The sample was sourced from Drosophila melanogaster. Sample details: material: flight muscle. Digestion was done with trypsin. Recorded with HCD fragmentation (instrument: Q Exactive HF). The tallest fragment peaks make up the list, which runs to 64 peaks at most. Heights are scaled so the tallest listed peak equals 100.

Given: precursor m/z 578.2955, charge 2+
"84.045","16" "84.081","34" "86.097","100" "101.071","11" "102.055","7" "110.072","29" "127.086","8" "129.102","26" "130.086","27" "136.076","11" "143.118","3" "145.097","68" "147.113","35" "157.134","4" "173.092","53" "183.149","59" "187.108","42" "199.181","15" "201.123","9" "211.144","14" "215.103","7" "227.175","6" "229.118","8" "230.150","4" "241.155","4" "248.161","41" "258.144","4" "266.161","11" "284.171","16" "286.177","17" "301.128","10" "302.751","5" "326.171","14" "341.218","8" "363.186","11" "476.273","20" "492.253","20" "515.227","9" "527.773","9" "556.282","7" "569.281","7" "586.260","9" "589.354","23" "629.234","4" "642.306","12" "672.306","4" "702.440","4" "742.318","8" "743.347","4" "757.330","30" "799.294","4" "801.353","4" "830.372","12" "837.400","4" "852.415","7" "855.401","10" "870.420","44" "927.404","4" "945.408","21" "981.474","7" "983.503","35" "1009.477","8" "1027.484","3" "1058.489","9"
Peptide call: TALLDSLSGEK + a sodium ion in place of a proton (+21.982 Da) (site open) (prob. 90%)
Annotated peaks:
"84.045","16"[immonium E-18] "84.081","34"[immonium K-17] "86.097","100"[immonium L/I] "101.071","11"[unknown] "102.055","7"[immonium E] "110.072","29"[unknown] "127.086","8"[unknown] "129.102","26"[y1-18] "130.086","27"[y1-17] "136.076","11"[unknown] "143.118","3"[unknown] "145.097","68"[a2] "147.113","35"[y1] "157.134","4"[unknown] "173.092","53"[b2] "183.149","59"[unknown] "187.108","42"[unknown] "199.181","15"[int. LL-28] "201.123","9"[int. SL] "211.144","14"[unknown] "215.103","7"[unknown] "227.175","6"[int. LL] "229.118","8"[unknown] "230.150","4"[unknown] "241.155","4"[unknown] "248.161","41"[unknown] "258.144","4"[y2-18] "266.161","11"[unknown] "284.171","16"[unknown] "286.177","17"[b3] "301.128","10"[unknown] "302.751","5"[unknown] "326.171","14"[unknown] "341.218","8"[unknown] "363.186","11"[unknown] "476.273","20"[unknown] "492.253","20"[y9^2+] "515.227","9"[unknown] "527.773","9"[y10^2+] "556.282","7"[unknown] "569.281","7"[unknown] "586.260","9"[unknown] "589.354","23"[unknown] "629.234","4"[unknown] "642.306","12"[unknown] "672.306","4"[unknown] "702.440","4"[unknown] "742.318","8"[unknown] "743.347","4"[unknown] "757.330","30"[y7] "799.294","4"[unknown] "801.353","4"[unknown] "830.372","12"[unknown] "837.400","4"[unknown] "852.415","7"[y8-18] "855.401","10"[unknown] "870.420","44"[y8] "927.404","4"[unknown] "945.408","21"[unknown] "981.474","7"[unknown] "983.503","35"[y9] "1009.477","8"[b10] "1027.484","3"[unknown] "1058.489","9"[unknown]